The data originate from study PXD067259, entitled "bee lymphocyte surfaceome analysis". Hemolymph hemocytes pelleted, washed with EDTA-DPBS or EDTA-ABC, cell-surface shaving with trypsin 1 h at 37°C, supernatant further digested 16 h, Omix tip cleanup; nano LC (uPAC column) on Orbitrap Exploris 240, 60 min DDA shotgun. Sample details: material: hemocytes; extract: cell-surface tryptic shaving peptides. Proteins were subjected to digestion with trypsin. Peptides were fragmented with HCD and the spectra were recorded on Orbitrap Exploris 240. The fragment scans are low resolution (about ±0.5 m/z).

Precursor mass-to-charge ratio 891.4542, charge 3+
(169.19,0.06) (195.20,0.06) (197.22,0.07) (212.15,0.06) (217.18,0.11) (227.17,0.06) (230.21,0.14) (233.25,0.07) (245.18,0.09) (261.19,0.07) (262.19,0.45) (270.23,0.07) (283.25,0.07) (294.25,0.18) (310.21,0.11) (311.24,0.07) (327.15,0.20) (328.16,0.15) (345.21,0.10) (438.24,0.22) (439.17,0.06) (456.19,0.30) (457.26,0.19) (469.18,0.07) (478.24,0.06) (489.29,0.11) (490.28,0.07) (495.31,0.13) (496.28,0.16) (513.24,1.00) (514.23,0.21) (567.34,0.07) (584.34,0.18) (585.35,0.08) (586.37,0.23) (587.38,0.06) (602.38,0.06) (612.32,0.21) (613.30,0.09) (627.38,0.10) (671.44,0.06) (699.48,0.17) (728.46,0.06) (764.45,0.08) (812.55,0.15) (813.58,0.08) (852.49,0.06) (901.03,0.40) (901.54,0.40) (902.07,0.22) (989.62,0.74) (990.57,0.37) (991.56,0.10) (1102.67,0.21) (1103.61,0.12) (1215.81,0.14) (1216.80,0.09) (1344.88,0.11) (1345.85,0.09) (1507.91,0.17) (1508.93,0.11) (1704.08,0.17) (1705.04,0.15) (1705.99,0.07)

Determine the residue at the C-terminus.
Arginine (R)

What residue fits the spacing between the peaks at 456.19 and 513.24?
That is a gap of 57.05, so it matches glycine (G) (residue mass 57.02).

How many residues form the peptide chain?
Its length is 23 residues.

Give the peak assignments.
227.17: b2; 245.18: y2-NH3; 262.19: y2; 310.21: b3-H2O; 438.24: b4-H2O; 456.19: b4; 495.31: y8^2 or b5-H2O; 496.28: b5-NH3; 513.24: b5; 514.23: b5 13C; 584.34: a6; 612.32: b6; 613.30: b6 13C; 627.38: y5; 728.46: b19^3; 764.45: y6; 852.49: y14^2; 901.03: y15^2; 989.62: y8; 990.57: y8 13C; 1102.67: y9; 1103.61: y9 13C; 1215.81: y10; 1216.80: y10 13C; 1344.88: y11; 1345.85: y11 13C; 1507.91: y12; 1508.93: y12 13C; 1704.08: y14; 1705.04: y14 13C

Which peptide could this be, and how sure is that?
* [Gln->pyro-Glu]-QDTQGVIFPPVYEILPQHHLDSR	confident

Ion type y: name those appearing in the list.
y2, y5, y6, y8, y9, y10, y11, y12, y14 and y15.

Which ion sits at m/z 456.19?
The annotation at m/z 456.19 is b4, which stands for the first 4 residues (QDTQ), charge 1+.

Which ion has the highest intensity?
The ion at m/z 513.24 is b5, corresponding to the first 5 residues (QDTQG), charge 1+.